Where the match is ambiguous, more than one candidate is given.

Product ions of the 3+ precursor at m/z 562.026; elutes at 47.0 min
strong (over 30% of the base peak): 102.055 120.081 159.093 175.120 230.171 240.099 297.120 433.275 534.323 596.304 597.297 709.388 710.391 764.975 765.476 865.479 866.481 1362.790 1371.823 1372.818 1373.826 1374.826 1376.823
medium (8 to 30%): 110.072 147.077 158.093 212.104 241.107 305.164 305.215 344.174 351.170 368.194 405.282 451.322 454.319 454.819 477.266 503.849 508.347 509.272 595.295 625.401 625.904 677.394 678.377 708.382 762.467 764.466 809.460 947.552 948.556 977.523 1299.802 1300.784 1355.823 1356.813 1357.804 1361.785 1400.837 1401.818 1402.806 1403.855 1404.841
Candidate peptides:
- [+304.2071]-K[+304.2071]AVVWGLFR	0.90
Share of listed intensity explained: 17%; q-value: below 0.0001; Protein's organism: Mus musculus; Residues the ladder does not order: A2-V3, W5-G6, L7-F8
What each peak is: 120.081 [immonium F], 158.093 [y1-17], 159.093 [immonium W], 175.120 [y1], 305.164 [y2-17], 305.215 [cleaved tag], 454.319 [b3(2+)], 454.819 [b3(2+) iso1], 503.849 [b4(2+)], 625.401 [b6(2+)], 625.904 [b6(2+) iso1], 678.377 [y5], 947.552 [y8], 948.556 [y8 iso1]

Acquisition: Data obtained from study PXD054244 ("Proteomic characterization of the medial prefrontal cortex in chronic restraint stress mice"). Organism: Mus musculus. Medial prefrontal cortex lysed in SDS buffer with protease inhibitors, reduced with DTT, alkylated with iodoacetamide, acetone precipitated, digested, TMT labelled; LC-MS/MS on Orbitrap Fusion Lumos. Experimental condition: material: medial prefrontal cortex. Protein digestion was performed with trypsin. Spectra were acquired on Orbitrap Fusion Lumos.